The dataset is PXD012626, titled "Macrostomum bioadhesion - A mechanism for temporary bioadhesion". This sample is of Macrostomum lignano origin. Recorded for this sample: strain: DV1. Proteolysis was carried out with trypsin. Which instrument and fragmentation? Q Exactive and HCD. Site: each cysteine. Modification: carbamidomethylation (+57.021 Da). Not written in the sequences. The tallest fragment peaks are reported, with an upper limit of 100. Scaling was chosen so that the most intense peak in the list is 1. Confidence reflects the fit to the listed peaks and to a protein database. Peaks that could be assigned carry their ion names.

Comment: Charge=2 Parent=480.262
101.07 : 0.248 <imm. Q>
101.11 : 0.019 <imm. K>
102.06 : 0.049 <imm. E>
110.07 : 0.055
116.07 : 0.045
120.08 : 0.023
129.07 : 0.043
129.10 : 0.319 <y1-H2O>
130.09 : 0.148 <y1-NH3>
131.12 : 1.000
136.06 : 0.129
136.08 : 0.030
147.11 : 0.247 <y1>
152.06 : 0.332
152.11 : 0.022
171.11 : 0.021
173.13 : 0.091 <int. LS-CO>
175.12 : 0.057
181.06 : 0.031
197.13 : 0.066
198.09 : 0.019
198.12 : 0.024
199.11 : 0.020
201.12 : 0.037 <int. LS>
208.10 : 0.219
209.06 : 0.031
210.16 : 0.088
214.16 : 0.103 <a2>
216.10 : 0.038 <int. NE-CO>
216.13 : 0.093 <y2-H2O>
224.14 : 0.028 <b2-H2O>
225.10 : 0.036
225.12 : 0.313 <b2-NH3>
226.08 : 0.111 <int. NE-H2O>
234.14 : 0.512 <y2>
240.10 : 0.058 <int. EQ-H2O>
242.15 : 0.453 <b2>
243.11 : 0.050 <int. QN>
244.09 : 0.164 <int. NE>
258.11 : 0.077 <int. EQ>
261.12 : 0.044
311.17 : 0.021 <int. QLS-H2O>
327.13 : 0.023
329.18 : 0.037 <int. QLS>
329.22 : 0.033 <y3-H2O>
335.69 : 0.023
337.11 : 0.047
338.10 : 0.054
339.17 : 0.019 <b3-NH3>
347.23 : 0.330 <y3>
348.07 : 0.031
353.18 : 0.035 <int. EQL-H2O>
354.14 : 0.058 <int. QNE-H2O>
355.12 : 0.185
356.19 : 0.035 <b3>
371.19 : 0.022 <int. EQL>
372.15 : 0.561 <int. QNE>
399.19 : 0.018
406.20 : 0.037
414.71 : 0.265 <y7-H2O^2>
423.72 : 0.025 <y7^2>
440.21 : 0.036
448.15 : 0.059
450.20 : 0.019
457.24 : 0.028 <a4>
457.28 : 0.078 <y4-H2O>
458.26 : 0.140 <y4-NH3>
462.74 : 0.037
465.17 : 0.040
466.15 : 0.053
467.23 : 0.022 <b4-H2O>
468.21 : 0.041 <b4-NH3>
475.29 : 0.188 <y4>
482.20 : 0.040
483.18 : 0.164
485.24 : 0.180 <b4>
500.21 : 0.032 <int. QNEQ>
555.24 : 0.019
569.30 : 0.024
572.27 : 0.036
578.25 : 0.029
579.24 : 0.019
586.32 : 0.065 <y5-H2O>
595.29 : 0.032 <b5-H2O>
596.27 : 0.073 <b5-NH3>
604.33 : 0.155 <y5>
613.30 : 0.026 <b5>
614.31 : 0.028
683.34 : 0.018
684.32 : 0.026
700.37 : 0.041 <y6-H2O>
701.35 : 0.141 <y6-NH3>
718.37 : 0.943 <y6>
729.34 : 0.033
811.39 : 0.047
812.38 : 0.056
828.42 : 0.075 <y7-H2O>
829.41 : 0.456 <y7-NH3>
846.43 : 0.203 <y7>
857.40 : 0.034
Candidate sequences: {"LQNEQLSK": 0.99}
Mods: none
Molecular formula: C40H70N12O15
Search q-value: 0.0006